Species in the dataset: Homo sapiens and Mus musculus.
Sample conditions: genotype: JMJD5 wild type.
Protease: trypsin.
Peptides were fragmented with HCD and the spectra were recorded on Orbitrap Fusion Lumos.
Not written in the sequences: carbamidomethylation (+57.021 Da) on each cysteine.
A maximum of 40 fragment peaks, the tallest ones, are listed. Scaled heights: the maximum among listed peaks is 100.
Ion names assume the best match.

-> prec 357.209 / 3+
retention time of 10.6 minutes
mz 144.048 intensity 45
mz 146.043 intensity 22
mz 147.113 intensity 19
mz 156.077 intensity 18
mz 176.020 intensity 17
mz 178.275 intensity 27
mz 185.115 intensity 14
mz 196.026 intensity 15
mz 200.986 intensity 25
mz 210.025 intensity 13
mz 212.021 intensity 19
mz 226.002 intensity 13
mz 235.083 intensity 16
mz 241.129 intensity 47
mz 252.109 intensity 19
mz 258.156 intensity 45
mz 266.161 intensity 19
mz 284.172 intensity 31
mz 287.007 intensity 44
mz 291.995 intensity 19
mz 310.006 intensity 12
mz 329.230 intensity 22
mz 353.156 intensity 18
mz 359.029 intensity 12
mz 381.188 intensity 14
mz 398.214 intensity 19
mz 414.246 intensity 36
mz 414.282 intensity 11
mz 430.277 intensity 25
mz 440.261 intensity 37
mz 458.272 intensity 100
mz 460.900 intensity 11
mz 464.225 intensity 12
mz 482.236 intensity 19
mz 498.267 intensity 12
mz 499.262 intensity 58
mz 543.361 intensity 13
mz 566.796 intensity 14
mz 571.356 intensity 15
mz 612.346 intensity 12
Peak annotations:
| m/z | ion |
|---|---|
| 147.113 | y1 |
| 284.172 | y2 |
| 398.214 | y3 |
| 499.262 | y4 |
| 612.346 | y5 |
| 258.156 | b2 |
| 458.272 | b4 |
| 571.356 | b5 |
| 266.161 | y2-H2O |
| 381.188 | y3-NH3 |
| 482.236 | y4-NH3 |
| 241.129 | b2-NH3 |
| 440.261 | b4-H2O |
| 329.230 | a3 |
| 430.277 | a4 |
| 543.361 | a5 |
| 252.109 | internal NH |
| 353.156 | internal TNH |
Proposed sequence: TRVTLTNHK, probability 99%
Calculated mass: 1068.6040 Da
Residues whose order the peaks leave open: T1-R2, V3-T4